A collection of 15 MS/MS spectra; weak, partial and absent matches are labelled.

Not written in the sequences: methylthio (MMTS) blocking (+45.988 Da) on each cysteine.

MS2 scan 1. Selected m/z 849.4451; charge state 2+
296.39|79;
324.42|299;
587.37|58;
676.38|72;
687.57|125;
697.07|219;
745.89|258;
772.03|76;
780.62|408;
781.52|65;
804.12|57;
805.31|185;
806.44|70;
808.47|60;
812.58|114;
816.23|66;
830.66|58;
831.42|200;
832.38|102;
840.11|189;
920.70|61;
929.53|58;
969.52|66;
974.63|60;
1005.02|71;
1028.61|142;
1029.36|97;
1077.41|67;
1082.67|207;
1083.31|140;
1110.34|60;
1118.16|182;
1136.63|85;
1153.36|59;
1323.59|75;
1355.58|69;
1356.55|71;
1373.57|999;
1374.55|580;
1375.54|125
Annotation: 587.37 y5 | 929.53 y8 +IND | 1028.61 y9 +V | 1373.57 y12 +PFT | 687.57 y12++ | 780.62 y13++ +W | 324.42 b2 +HW | 1110.34 b9 | 1355.58 y12-H2O | 1082.67 a9 | 840.11 precursor-H2O++ | 1374.55 y12 iso1
Proposed sequence: HWPFTVINDNTKPK at M+1 (0.90)
PTMs: none
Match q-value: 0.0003
Precursor neutral mass: 1696.876 Da (M+1 peak)

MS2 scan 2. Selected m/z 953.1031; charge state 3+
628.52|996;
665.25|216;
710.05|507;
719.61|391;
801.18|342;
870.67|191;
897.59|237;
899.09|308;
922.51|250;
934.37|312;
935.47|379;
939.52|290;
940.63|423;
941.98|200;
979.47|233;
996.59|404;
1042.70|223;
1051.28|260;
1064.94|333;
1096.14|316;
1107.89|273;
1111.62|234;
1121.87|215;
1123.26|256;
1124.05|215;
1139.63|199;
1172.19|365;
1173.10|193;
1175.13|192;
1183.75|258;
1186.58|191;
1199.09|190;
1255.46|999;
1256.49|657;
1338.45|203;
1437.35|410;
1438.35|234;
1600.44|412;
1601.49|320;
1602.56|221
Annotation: 1255.46 y13 | 628.52 y13++ | 996.59 y19++ | 1096.14 y21++ +AQ | 665.25 b6 | 1338.45 b12 | 1437.35 b13 +V | 719.61 b13++ | 1600.44 b14 +Y | 801.18 b14++ | 1111.62 b21++ | 1051.28 y20-H2O++ | 710.05 y14++ or b13-H2O++ | 1256.49 y13 iso1 | 1438.35 b13 iso1 | 1601.49 b14 iso1
Proposed sequence: MSGELFAQCPIDVYPGPAVEAVADSSR at M+2 (0.60)
Precursor neutral mass: 2856.287 Da (M+2 peak)

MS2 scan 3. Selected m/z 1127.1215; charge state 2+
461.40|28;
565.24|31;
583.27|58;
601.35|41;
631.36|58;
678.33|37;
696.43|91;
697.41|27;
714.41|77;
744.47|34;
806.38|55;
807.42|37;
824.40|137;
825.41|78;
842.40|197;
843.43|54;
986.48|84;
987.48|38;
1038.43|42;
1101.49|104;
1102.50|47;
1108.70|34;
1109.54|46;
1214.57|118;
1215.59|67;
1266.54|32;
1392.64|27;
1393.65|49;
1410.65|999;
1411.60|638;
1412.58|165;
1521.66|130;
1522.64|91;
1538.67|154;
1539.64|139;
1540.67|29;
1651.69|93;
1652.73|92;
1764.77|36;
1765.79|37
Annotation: 461.40 y4 | 631.36 y6 +GL | 744.47 y7 +L | 986.48 y9 +NQ | 1101.49 y10 +D | 1214.57 y11 +L | 1410.65 y13 +PV | 1538.67 y14 +Q | 1651.69 y15 +L | 1764.77 y16 +L | 601.35 b8 | 714.41 b9 +L | 842.40 b10 +Q | 1038.43 b12 +PV | 1266.54 b14 +LD | 1392.64 y13-H2O | 1393.65 y13-NH3 | 1521.66 y14-NH3 | 583.27 b8-H2O | 696.43 b9-H2O | 824.40 b10-H2O | 697.41 b9-H2O iso1 | 843.43 b10 iso1 | 987.48 y9 iso1 | 1102.50 y10 iso1 | 1215.59 y11 iso1 | 1411.60 y13 iso1 | 1522.64 y14-NH3 iso1 | 1539.64 y14 iso1 | 1652.73 y15 iso1 | 1765.79 y16 iso1
Proposed sequence: AGGSSGALLQPVLDNQLGLSNIK at M+1 (0.85)
PTMs: none
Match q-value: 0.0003
Precursor neutral mass: 2252.228 Da (M+1 peak)

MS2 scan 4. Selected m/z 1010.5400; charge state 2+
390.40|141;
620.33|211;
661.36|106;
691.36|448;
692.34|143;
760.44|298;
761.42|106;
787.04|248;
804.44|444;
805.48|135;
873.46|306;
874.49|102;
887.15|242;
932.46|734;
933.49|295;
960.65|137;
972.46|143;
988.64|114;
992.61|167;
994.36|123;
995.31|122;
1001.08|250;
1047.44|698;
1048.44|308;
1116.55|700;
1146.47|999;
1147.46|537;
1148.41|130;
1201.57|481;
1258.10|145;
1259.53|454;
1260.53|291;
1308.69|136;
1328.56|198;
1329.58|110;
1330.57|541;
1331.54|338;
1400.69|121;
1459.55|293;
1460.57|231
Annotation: 620.33 y5 | 691.36 y6 +A | 804.44 y7 +L | 932.46 y8 +K | 1047.44 y9 +D | 1146.47 y10 +V | 1259.53 y11 +I | 1330.57 y12 +A | 1459.55 y13 +E | 787.04 y14++ +L | 887.15 y16++ +AE | 960.65 y17++ +F | 760.44 b7 | 873.46 b8 +I | 972.46 b9 +V | 1328.56 b12 +DKL | 661.36 a6 | 1001.08 precursor-H2O++ | 692.34 y6 iso1 | 761.42 b7 iso1 | 805.48 y7 iso1 | 874.49 b8 iso1 | 933.49 y8 iso1 | 1048.44 y9 iso1 | 1147.46 y10 iso1 | 1260.53 y11 iso1 | 1329.58 b12 iso1 | 1331.54 y12 iso1 | 1460.57 y13 iso1
Proposed sequence: VFAELEAIVDKLATESQR at M+1 (0.99)
PTMs: none
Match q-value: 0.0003
Precursor neutral mass: 2019.065 Da (M+1 peak)

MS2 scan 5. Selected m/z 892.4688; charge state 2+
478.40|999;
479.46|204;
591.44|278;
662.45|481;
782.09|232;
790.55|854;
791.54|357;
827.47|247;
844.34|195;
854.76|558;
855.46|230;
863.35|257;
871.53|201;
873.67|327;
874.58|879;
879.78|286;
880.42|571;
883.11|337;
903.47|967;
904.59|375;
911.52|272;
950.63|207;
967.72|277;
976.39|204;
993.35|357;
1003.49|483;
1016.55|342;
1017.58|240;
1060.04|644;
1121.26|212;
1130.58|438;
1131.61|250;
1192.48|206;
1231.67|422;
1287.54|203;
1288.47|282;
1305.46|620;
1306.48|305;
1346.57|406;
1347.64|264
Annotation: 478.40 y4 | 591.44 y5 +I | 662.45 y6 +A | 790.55 y7 +Q | 903.47 y8 +L | 1016.55 y9 +L | 1130.58 y10 +N | 1231.67 y11 +T | 1346.57 y12 +D | 880.42 b8 | 993.35 b9 +L | 1121.26 b10 +Q | 1192.48 b11 +A | 1305.46 b12 +I | 782.09 y14-H2O++ | 863.35 b8-NH3 | 976.39 b9-NH3 | 1287.54 b12-H2O | 1288.47 b12-NH3 | 883.11 precursor-H2O++ | 479.46 y4 iso1 | 791.54 y7 iso1 | 904.59 y8 iso1 | 1017.58 y9 iso1 | 1131.61 y10 iso1 | 1306.48 b12 iso1 | 1347.64 y12 iso1
Proposed sequence: DSSFDTNLLQAIFLAK at M+1 (0.99)
PTMs: none
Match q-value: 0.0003
Precursor neutral mass: 1782.923 Da (M+1 peak)

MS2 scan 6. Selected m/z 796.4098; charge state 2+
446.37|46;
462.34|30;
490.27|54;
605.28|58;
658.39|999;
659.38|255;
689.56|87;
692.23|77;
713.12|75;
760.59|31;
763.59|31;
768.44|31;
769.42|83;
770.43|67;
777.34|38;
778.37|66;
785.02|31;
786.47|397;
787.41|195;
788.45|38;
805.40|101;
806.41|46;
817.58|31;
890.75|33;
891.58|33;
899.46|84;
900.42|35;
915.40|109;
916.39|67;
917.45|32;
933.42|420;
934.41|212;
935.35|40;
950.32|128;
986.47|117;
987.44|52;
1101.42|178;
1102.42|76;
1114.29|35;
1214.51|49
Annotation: 446.37 y4 | 658.39 y6 +PD | 786.47 y7 +Q | 899.46 y8 +L | 986.47 y9 +S | 1101.42 y10 +D | 689.56 y12++ +YL | 490.27 b5 | 605.28 b6 +D | 692.23 b7 +S | 805.40 b8 +L | 933.42 b9 +Q | 768.44 y7-H2O | 769.42 y7-NH3 | 915.40 b9-H2O | 462.34 a5 | 659.38 y6 iso1 | 806.41 b8 iso1 | 900.42 y8 iso1 | 934.41 b9 iso1 | 987.44 y9 iso1 | 1102.42 y10 iso1
Proposed sequence: GGVYLDSLQPDSLAR at M+1 (0.99)
PTMs: none
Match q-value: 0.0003
Precursor neutral mass: 1590.805 Da (M+1 peak)

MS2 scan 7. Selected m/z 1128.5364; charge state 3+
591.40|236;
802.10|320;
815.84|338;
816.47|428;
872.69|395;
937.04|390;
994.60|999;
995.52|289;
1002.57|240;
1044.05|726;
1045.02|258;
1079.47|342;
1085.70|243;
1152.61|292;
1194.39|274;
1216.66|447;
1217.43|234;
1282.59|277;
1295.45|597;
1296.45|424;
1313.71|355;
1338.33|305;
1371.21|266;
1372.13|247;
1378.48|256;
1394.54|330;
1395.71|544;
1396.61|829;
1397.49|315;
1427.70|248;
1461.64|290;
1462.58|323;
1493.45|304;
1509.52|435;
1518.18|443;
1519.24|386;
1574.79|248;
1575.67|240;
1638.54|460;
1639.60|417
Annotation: 591.40 y5 | 1079.47 y9 | 1194.39 y10 +D | 1295.45 y11 +T | 1394.54 y12 +V | 1509.52 y13 +D | 1638.54 y14 +E | 1002.57 y17++ +DHI | 1313.71 y22++ | 1371.21 y23++ +D | 1427.70 y24++ +L | 1378.48 b11 | 1493.45 b12 +D | 815.84 b13++ +H | 872.69 b14++ +I | 937.04 b15++ +E | 994.60 b16++ +D | 1044.05 b17++ +V | 1216.66 b20++ +TDE | 1338.33 b22++ +ML | 1396.61 b23++ +D | 1461.64 b24++ +M | 1518.18 b25++ +L | 1574.79 b26++ +I | 1085.70 b18-H2O++ or b18-NH3++ | 1296.45 y11 iso1 | 1639.60 y14 iso1
Proposed sequence: VLEWLDHQQNDDHIEDVTDEMLDMLISK at M+2 (0.99)
PTMs: none
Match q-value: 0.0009
Precursor neutral mass: 3382.587 Da (M+2 peak)

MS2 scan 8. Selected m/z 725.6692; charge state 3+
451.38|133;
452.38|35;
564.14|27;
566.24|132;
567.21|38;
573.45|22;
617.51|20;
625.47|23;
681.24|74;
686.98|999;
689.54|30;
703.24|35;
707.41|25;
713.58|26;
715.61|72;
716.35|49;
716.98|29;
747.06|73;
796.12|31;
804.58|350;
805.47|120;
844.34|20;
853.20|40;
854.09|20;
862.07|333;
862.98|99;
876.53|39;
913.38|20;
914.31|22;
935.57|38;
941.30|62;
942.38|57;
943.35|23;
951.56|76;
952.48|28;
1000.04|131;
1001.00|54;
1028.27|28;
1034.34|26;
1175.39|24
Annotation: 451.38 y3 +FER | 566.24 y4 +D | 681.24 y5 +D | 844.34 y6 +Y | 941.30 y7 +P | 1028.27 y8 +S | 951.56 y15++ | 686.98 y16+++ +R | 564.14 b4 | 573.45 b9++ | 747.06 b12++ +SPY | 804.58 b13++ +D | 862.07 b14++ +D | 935.57 b15++ +F | 1000.04 b16++ +E | 703.24 b5-NH3 | 452.38 y3 iso1 | 567.21 y4 iso1
Proposed sequence: DRYERPISQSPYDDFER at M+2 (0.99)
PTMs: none
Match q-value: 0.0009
Precursor neutral mass: 2173.986 Da (M+2 peak)

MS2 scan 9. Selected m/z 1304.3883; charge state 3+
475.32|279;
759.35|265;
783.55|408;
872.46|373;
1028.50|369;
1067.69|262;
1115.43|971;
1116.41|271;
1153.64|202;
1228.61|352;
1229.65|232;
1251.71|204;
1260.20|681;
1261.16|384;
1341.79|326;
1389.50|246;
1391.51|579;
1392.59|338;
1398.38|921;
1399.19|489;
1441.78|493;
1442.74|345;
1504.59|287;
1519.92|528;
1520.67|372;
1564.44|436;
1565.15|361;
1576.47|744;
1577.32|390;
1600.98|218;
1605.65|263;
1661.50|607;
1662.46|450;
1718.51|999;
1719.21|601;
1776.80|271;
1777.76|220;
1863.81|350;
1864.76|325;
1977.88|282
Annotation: 475.32 y5 | 759.35 y8 +GLN | 872.46 y9 +L | 1028.50 y11 +GV | 1115.43 y12 +S | 1228.61 y13 +I | 1391.51 y14 +Y | 1504.59 y15 +L | 1605.65 y16 +T | 1776.80 y18 +GN | 1863.81 y19 +S | 1564.44 y31++ | 783.55 b8 | 1067.69 b21++ | 1260.20 b25++ | 1341.79 b26++ +Y | 1398.38 b27++ +I | 1441.78 b28++ +S | 1519.92 b30++ +GV | 1576.47 b31++ +L | 1661.50 b33++ +GL | 1718.51 b34++ +N | 1389.50 b27-H2O++ | 1116.41 y12 iso1 | 1229.65 y13 iso1 | 1392.59 y14 iso1 | 1777.76 y18 iso1 | 1864.76 y19 iso1
Proposed sequence: KIIQSAAAPKPVGPYNQAVLSGNTLYISGVLGLNPSSGK at M+1 (0.90)
PTMs: none
Precursor neutral mass: 3910.143 Da (M+1 peak)

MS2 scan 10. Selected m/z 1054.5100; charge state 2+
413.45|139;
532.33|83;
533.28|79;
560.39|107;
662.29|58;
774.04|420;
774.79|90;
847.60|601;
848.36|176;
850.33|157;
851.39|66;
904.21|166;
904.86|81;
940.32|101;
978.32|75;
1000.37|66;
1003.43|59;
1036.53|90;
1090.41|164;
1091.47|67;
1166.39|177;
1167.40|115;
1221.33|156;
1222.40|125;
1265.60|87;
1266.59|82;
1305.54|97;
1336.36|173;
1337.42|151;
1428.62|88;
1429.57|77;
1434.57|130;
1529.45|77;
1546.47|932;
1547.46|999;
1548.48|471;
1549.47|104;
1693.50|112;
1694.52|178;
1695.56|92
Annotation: 662.29 y5 | 850.33 y7 +GM | 978.32 y8 +Q | 1221.33 y10 +NE | 1336.36 y11 +D | 1546.47 y13 +PI | 774.04 y13++ | 1693.50 y14 +F | 847.60 y14++ | 904.21 y15++ +L | 560.39 b4 | 1090.41 y9-NH3 | 1529.45 y13-NH3 | 532.33 a4 | 851.39 y7 iso1 | 1091.47 y9-NH3 iso1 | 1222.40 y10 iso1 | 1337.42 y11 iso1 | 1547.46 y13 iso1
Proposed sequence: LWLFPIDNEQGMEEEQK at M+2 (0.50); or LWLFPIDN[Deamidated]EQGMEEEQK at M+1 (0.40)
The extra dalton could be deamidation or an isotope peak.
Precursor neutral mass: 2107.005 Da (M+2 peak)

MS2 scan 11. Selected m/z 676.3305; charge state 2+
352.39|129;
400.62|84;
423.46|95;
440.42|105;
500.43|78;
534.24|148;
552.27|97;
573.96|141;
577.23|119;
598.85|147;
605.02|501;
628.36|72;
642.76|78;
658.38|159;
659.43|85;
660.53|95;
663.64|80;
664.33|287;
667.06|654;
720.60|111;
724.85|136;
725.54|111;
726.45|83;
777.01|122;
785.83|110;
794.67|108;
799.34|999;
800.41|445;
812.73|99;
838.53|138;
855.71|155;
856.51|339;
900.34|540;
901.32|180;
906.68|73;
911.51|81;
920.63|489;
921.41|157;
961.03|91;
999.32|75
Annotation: 440.42 y3 +HQR | 799.34 y6 +PFD | 900.34 y7 +T | 999.32 y8 +V | 500.43 y8++ | 573.96 y9++ +F | 352.39 b3 +FGF | 552.27 b5 +VT | 911.51 b8 +PFD | 534.24 b5-H2O | 667.06 precursor-H2O++ | 800.41 y6 iso1 | 901.32 y7 iso1
Proposed sequence: FGFVTPFDHQR at M+1 (0.98)
PTMs: none
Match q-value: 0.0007
Precursor neutral mass: 1350.646 Da (M+1 peak)

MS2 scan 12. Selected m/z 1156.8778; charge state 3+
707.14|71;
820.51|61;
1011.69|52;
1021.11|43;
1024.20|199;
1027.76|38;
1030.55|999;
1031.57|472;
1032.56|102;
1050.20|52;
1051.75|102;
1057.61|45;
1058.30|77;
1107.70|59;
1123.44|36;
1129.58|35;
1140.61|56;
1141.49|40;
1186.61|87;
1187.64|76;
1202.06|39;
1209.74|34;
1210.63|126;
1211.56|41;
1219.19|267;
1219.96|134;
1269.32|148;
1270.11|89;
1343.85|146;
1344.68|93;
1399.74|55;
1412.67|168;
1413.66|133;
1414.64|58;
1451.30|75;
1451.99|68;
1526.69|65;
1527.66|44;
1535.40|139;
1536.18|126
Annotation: 820.51 y8 | 1030.55 y10 +PI | 1129.58 y11 +V | 1186.61 y12 +G | 1412.67 y14 +PE | 1050.20 y19++ | 1107.70 y20++ +D | 1269.32 y23++ +PIL | 1343.85 y24++ +C | 1535.40 y28++ | 1024.20 y28+++ | 1027.76 b17++ | 1219.19 b21++ | 1051.75 y29-H2O+++ or y29-NH3+++ | 1031.57 y10 iso1 | 1187.64 y12 iso1 | 1413.66 y14 iso1
Proposed sequence: FCTPASQCPILDKEWENPEGVPISAILFGGR at M+2 (0.75); or FCTPASQ[Deamidated]CPILDKEWENPEGVPISAILFGGR at M+1 (0.10); or FCTPASQCPILDKEWEN[Deamidated]PEGVPISAILFGGR at M+1 (0.05)
The extra dalton could be deamidation or an isotope peak.
Precursor neutral mass: 3467.612 Da (M+2 peak)

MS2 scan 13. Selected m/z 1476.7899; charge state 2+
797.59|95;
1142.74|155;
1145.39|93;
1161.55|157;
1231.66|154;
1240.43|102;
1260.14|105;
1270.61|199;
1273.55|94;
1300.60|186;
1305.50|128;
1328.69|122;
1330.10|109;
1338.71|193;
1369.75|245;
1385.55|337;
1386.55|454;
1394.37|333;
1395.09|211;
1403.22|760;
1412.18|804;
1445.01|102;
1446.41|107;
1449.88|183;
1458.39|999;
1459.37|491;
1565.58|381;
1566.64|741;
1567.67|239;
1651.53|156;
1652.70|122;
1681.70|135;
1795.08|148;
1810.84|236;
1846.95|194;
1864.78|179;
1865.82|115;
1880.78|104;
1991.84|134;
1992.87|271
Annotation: 1566.64 y13 | 1681.70 y14 +D | 1810.84 y15 +E | 1240.43 y21++ | 1305.50 y22++ +E | 797.59 b7 | 1270.61 b11 | 1385.55 b12 +D | 1864.78 b16 | 1992.87 b17 +Q | 1338.71 b23++ | 1403.22 b24++ +E | 1846.95 b16-H2O | 1231.66 b21++ or y21-H2O++ | 1567.67 y13 iso1 | 1865.82 b16 iso1
Proposed sequence: TLKEIVIQSEEDHKN[Deamidated]VQLLQDTLEK at M+1 (0.50); or TLKEIVIQ[Deamidated]SEEDHKNVQLLQDTLEK at M+1 (0.30)
Precursor neutral mass: 2951.565 Da (M+1 peak)

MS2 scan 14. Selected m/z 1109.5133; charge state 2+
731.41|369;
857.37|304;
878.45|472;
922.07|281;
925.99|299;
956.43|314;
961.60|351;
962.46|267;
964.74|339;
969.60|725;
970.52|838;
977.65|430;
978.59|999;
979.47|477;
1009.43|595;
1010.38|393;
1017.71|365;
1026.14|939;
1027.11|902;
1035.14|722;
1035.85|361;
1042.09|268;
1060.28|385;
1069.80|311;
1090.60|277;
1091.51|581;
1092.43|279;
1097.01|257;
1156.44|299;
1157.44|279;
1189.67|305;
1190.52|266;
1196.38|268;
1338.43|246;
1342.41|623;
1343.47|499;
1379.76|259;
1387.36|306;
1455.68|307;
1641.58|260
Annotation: 731.41 y6 | 878.45 y7 +F | 1009.43 y8 +M | 1156.44 y9 +F | 1342.41 y11 +GE | 1455.68 y12 +L | 977.65 y17++ | 1060.28 b10 | 1338.43 b12 +FM | 922.07 b16++ | 978.59 b17++ +L | 1035.14 b18++ +L | 857.37 b8-NH3 | 1010.38 y8 iso1 | 1343.47 y11 iso1
Proposed sequence: MMAQNGQLGEFMFDKNLLE at M+2 (0.99)
PTMs: none
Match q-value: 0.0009
Precursor neutral mass: 2217.012 Da (M+2 peak)

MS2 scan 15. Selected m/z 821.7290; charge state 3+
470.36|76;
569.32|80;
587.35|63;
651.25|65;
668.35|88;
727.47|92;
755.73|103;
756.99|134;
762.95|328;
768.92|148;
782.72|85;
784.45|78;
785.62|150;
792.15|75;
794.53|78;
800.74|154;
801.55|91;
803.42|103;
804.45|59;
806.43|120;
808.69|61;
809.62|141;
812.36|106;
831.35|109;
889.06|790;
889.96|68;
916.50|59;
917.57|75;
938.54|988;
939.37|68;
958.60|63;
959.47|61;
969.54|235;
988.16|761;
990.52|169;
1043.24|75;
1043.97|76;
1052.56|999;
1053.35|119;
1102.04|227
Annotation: 958.60 y8 | 756.99 y13++ | 831.35 y14++ +C | 889.06 y15++ +D | 938.54 y16++ +V | 988.16 y17++ +V | 1052.56 y18++ +E | 1102.04 y19++ +V | 768.92 y20+++ +T | 587.35 b6 | 812.36 y7-NH3 | 470.36 b5-H2O | 569.32 b6-H2O | 668.35 b7-H2O
Proposed sequence: SATVEVVDCPDLTQEPFHLTSK at M+1 (0.90)
PTMs: only the fixed ones
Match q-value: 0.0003
Precursor neutral mass: 2462.165 Da (M+1 peak)

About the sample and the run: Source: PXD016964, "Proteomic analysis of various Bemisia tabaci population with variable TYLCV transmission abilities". Sample origin: Bemisia tabaci. Whole-body proteomes of nine laboratory-reared whitefly populations from two cryptic species (MEAM1 and MED) differing in their ability to transmit Tomato yellow leaf curl virus were compared. The aim was to find insect and bacterial symbiont proteins associated with efficient virus transmission, with three biological and three technical replicates per population. Proteins were proteolysed with trypsin. Instrument: LTQ Orbitrap Velos. Fragment m/z values are accurate only to about 0.5.